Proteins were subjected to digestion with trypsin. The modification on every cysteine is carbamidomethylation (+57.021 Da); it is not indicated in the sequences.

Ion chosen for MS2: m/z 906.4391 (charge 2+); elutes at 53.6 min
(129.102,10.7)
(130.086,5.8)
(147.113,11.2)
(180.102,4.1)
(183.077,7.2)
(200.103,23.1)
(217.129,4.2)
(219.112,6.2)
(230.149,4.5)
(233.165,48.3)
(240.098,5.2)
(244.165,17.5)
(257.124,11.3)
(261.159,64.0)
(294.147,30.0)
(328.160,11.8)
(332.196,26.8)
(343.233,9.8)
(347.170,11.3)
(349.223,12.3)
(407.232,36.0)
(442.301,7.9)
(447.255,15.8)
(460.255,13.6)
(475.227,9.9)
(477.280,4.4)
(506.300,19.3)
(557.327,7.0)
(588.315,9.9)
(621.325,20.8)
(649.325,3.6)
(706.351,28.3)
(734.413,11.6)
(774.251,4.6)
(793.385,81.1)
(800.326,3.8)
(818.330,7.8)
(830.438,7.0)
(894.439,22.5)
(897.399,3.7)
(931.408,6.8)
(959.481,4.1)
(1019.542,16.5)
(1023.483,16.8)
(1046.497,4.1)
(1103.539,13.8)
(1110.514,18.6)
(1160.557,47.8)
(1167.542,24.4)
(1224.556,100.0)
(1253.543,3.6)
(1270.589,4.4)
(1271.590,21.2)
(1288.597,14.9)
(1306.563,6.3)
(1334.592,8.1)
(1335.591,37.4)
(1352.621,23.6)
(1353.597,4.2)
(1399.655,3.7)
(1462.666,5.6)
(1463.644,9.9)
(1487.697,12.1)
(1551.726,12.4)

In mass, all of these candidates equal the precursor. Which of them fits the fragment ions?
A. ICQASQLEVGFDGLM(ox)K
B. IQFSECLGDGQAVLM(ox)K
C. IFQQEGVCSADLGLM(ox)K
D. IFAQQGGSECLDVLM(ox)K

Choice D (IFAQQGGSECLDVLM(ox)K).

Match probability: 99%
Explained peaks:
y1	147.11
y2	294.15
y3	407.23
y4	506.30
y5	621.33
y6	734.41
y7	894.44
y8	1023.48
y9	1110.51
y10	1167.54
y11	1224.56
y12	1352.62
y14	1551.73
b2	261.16
b3	332.20
b4	460.26
b5	588.32
b12	1306.56
y1-H2O	129.10
y1-NH3	130.09
y2-CH4SO	230.15
y3-CH4SO	343.23
y4-CH4SO	442.30
y5-CH4SO	557.33
y7-CH4SO	830.44
y8-CH4SO	959.48
y10-CH4SO	1103.54
y11-CH4SO	1160.56
y12-H2O	1334.59
y12-NH3	1335.59
y13-H2O	1462.67
y13-NH3	1463.64
a2	233.17
int AQ	200.10
int FA	219.11
int QQ	257.12
int AQQ	328.16
int FAQ	347.17
int FAQQ	475.23